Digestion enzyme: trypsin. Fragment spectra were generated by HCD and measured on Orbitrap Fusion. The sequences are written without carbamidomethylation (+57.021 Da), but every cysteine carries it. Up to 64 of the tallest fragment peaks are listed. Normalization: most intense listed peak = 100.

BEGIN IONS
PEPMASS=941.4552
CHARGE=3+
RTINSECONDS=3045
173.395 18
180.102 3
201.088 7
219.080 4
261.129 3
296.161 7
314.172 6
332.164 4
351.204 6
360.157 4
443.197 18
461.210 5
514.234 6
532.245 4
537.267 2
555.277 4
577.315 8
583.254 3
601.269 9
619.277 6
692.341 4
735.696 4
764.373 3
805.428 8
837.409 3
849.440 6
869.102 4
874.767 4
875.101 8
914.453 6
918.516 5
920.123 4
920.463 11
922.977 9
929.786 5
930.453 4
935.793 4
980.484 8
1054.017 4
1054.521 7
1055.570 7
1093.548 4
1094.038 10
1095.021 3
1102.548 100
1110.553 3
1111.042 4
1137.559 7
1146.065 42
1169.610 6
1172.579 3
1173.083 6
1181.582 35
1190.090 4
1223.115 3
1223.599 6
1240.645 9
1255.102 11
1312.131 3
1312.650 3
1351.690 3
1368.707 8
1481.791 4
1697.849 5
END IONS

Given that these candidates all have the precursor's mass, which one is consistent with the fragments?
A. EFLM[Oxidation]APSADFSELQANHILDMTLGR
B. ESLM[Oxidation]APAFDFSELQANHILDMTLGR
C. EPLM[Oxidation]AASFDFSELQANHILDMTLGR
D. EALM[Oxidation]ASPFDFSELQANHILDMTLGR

Answer D: EALM[Oxidation]ASPFDFSELQANHILDMTLGR. b and y ions that find a matching peak: 13 for A, 14 for B, 14 for C and 22 for D.

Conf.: very high, 99%
Peak labels: 1102.548: y19++ | 1146.065: y20++ | 1181.582: y21++ | 443.197: b4-H2O | 1255.102: y22++ | 920.463: precursor-CH4SO+++ isotope | 1094.038: y19-NH3++ | 922.977: y16++ | 601.269: b6-H2O | 1240.645: y11 | 577.315: y5 | 805.428: y7 | 875.101: y23+++ isotope | 1368.707: y12 | 980.484: y17++ | 201.088: b2 | 1054.521: y18++ isotope | 1137.559: y20-NH3++ | 296.161: b3-H2O | 1055.570: y9 | 849.440: y15++ | 314.172: b3 | 619.277: b6 | 914.453: y16-NH3++ | 1169.610: y10 | 1173.083: y21-H2O++ isotope | 514.234: b5-H2O | 918.516: y8 | 461.210: b4 | 360.157: PFD internal | 219.080: M[Oxidation]A internal | 1054.017: y18++ | 332.164: ALM[Oxidation] internal | 1481.791: y13 | 920.123: precursor-CH4SO+++ | 532.245: b5 | 874.767: y23+++ | 692.341: y6 | 555.277: b6-CH4SO | 1093.548: y19-H2O++ | 935.793: precursor-NH3+++ | 1172.579: y21-H2O++ | 261.129: LM[Oxidation] internal | 1351.690: y12-NH3